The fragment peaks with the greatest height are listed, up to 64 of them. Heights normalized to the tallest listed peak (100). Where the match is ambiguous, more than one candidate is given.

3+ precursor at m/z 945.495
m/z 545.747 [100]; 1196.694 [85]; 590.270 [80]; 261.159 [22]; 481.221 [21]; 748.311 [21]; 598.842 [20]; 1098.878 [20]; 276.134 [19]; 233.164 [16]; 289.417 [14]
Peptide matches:
1. QM(ox)VDQFLTEALFQAPVDELAIQLAK | 60%
2. other | 40%
Interpreted peaks:
598.842  y11++
748.311  b6-NH3
1196.694  y11

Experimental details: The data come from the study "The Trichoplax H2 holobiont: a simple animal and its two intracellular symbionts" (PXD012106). Sample from Trichoplax sp. H2. Recorded for this sample: material: whole animals. Proteolytic enzyme: trypsin. The instrument in this experiment was Q Exactive; ions were fragmented by HCD.